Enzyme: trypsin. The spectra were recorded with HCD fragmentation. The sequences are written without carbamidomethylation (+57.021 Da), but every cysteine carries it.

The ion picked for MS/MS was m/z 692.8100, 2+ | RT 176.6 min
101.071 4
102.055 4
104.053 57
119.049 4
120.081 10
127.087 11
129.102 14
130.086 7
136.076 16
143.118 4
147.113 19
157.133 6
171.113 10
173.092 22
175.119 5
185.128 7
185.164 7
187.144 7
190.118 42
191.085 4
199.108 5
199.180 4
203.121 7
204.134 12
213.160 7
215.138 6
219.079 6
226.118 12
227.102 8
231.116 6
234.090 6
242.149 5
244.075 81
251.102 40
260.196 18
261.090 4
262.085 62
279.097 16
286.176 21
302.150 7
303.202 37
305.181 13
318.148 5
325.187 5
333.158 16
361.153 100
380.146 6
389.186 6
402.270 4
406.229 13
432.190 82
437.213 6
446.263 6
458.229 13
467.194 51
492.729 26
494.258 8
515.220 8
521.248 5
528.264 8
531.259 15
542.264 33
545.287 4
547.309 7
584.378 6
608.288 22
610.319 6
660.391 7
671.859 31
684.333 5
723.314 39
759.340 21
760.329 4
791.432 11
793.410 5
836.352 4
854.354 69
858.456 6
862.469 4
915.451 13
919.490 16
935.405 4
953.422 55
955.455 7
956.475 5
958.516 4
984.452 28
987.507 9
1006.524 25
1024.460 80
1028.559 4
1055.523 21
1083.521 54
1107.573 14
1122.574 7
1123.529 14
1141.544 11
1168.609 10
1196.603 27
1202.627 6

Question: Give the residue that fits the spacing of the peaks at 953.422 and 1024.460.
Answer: They sit 71.038 apart, and that matches alanine (A) (residue mass 71.037).

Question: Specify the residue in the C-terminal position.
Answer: Lysine [K].

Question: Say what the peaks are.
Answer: imm. M at 104.053 | y1-H2O at 129.102 | y1-NH3 at 130.086 | VA-CO internal at 143.118 | y1 at 147.113 | VA internal at 171.113 | MV-CO internal at 203.121 | y2 at 204.134 | MV internal at 231.116 | a2 at 234.090 | b2-H2O at 244.075 | b2 at 262.085 | y3 at 305.181 | a3 at 333.158 | b3 at 361.153 | y4 at 406.229 | b4 at 432.190 | b5 at 531.259 | y6 at 608.288 | y7 at 723.314 | y8-H2O at 836.352 | y8 at 854.354 | y9-H2O at 935.405 | y9 at 953.422 | y10 at 1024.460 | y11 at 1123.529

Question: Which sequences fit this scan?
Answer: (+43.01)-SMVAVMDSDTTGK - 0.99